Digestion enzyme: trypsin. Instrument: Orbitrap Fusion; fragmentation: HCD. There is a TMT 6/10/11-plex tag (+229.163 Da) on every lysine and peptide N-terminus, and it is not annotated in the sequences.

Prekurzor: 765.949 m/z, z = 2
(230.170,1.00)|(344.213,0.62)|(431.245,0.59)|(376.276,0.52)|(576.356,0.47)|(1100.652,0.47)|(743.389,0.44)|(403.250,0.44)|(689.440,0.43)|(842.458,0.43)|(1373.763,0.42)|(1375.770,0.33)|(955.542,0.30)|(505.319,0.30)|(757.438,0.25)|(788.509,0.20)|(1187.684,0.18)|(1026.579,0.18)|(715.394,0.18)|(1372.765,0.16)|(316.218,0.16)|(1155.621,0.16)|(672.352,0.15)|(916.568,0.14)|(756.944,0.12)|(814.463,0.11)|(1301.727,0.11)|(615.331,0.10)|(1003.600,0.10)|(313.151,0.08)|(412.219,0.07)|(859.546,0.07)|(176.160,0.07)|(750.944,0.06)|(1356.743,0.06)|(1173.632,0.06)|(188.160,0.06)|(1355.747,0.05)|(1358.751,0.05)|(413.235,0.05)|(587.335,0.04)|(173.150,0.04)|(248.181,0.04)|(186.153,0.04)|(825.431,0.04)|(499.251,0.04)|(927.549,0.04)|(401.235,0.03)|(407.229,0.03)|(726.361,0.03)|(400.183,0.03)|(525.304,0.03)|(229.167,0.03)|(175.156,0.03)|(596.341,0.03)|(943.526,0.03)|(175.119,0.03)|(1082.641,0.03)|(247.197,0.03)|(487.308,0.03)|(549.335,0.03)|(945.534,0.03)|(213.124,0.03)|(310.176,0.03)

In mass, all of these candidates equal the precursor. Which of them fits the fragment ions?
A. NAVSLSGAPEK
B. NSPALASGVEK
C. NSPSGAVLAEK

C. Match counts for b and y ions: 6 for A, 9 for B and 19 for C.

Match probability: 99%
Peak identities:
m/z 376.276: y_1
m/z 505.319: y_2
m/z 576.356: y_3
m/z 689.440: y_4
m/z 788.509: y_5
m/z 859.546: y_6
m/z 916.568: y_7
m/z 1003.600: y_8
m/z 1100.652: y_9
m/z 1187.684: y_10
m/z 344.213: b_1
m/z 431.245: b_2
m/z 615.331: b_4
m/z 672.352: b_5
m/z 743.389: b_6
m/z 842.458: b_7
m/z 955.542: b_8
m/z 1026.579: b_9
m/z 1155.621: b_10
m/z 487.308: y_2-H2O
m/z 1082.641: y_9-H2O
m/z 413.235: b_2-H2O
m/z 726.361: b_6-NH3
m/z 825.431: b_7-NH3
m/z 316.218: a_1
m/z 403.250: a_2
m/z 587.335: a_4
m/z 715.394: a_6
m/z 814.463: a_7
m/z 927.549: a_8
m/z 756.944: prec-H2O++
m/z 757.438: prec-NH3++
m/z 313.151: internal PSGA
m/z 412.219: internal PSGAV
m/z 525.304: internal PSGAVL
m/z 230.170: cleaved tag